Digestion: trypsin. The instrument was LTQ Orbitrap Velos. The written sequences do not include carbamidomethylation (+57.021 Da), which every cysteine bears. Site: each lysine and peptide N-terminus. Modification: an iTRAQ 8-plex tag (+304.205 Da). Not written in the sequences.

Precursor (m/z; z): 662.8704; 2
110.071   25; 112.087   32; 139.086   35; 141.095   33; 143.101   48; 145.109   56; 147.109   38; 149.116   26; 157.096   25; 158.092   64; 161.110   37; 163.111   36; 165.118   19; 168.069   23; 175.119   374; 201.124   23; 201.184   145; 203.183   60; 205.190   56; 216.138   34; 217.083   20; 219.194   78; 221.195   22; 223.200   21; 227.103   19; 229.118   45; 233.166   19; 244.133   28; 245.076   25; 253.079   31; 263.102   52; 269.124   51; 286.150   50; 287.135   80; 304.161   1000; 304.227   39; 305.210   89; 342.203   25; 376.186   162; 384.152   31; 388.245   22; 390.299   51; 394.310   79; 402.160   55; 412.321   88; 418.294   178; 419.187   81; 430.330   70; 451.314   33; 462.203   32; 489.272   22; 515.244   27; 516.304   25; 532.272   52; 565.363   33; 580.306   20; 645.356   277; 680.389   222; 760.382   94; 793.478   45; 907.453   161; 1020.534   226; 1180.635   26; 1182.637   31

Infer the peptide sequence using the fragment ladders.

The neutral mass calculated from the precursor m/z 662.8704 and charge 2+ is 1323.726 Da.

Starting from water plus a proton (19.018), the y series reads from the C-terminus:
y1 175.119: +156.101 = R
y2 304.161: +129.042 = E
y3 419.187: +115.026 = D
y4 532.272: +113.085 = L/I
y5 645.356: +113.084 = L/I
y6 760.382: +115.026 = D
y7 907.453: +147.071 = F
Beyond the last y ion, up to the whole peptide (MH+): 417.28 = L/I with the terminal +304.21

b-ion series, N-terminus onward, starting at 1.007 (a proton):
b1 418.294: +417.287 = L/I with the terminal +304.21
b2 565.363: +147.069 = F
b3 680.389: +115.026 = D
b4 793.478: +113.089 = L/I

For the matched peptide, IFDLLDER, the calculated mass is 1323.734 Da. The steps do not tell L from I, so the letters chosen there are not shown by the ladders.

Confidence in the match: firm, 99%
Assigned peaks: 304.161 y2; 175.119 y1; 645.356 y5; 680.389 b3; 418.294 b1; 376.186 internal-FDL; 907.453 y7; 760.382 y6; 305.210 tag ion; 419.187 y3; 287.135 y2-NH3; 158.092 y1-NH3; 402.160 y3-NH3; 263.102 internal-FD; 532.272 y4; 390.299 a1; 286.150 y2-H2O; 229.118 internal-DL; 793.478 b4; 565.363 b2; 112.087 imm. R-NH3; 515.244 y4-NH3; 245.076 internal-DE; 342.203 internal-DLL; 201.124 internal-DL-CO; 489.272 internal-FDLL; 217.083 internal-DE-CO